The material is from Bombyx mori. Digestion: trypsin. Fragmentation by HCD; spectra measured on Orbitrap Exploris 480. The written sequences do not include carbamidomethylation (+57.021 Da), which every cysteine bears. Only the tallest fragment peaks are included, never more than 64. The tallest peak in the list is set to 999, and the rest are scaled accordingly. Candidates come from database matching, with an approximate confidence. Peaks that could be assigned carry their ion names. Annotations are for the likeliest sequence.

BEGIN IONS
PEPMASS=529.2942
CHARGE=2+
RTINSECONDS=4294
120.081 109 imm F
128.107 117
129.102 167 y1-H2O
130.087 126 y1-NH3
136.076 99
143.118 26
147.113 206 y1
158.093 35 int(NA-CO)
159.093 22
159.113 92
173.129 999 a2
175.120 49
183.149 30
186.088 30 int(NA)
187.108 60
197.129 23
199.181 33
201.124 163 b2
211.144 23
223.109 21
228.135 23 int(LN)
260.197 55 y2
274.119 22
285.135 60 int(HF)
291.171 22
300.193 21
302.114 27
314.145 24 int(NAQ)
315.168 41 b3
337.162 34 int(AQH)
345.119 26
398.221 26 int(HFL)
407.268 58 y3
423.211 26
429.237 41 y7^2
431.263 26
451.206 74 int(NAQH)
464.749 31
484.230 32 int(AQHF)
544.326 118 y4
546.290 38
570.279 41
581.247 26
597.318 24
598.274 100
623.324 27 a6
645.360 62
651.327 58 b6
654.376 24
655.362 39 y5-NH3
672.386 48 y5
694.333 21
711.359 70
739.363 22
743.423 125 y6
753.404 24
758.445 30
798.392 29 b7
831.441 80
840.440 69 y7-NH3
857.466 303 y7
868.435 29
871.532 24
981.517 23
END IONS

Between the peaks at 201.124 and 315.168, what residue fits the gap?
The gap is 114.044, which matches asparagine (N), residue mass 114.043.

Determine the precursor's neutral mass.
Using (m/z − 1.00728) × 2, the mass is 1056.574 Da.

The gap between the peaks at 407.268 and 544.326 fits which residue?
Peak-to-peak difference 137.058; matches histidine (H), residue mass 137.059.

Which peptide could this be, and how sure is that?
SLNAQHFLK
Match confidence: firm
Close rivals: none

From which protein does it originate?
rRNA 2'-O-methyltransferase fibrillarin (101742289, A0A8R2AJ05), residues 243 to 251.

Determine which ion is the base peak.
What appears at m/z 173.129 is a2, namely the first 2 residues (SL), charge 1+, minus CO.